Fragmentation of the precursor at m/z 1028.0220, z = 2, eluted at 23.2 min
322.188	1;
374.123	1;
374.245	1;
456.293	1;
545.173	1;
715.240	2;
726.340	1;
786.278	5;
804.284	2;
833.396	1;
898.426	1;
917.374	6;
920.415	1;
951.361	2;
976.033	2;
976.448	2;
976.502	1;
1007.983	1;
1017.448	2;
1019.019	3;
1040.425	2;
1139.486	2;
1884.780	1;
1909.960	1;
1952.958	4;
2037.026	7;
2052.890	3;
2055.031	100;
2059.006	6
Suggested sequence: [+57.0215]-EGLYQYKNIC[+57.0215]QQVNIK
Est. probability: 0.25
Runners-up: EGLYQYK[+57.0215]NIC[+57.0215]QQVNIK 0.10; E[+57.0215]GLYQYKNIC[+57.0215]QQVNIK 0.05
Fragment ions (best match): 374.245 is y(3), 898.426 is b(14)^2+, 1019.019 is precursor-H2O^2+, 2055.031 is precursor

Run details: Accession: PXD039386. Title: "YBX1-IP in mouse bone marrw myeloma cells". This one is from Mus musculus. Conditions of this sample: material: bone marrow myeloma cells; treatment: immunoprecipitation with anti-YBX1 antibody; extract: YBX1 immunoprecipitate, in-gel trypsin digest. The proteins were cleaved with trypsin. Fragment spectra were generated by CID and measured on Q Exactive HF.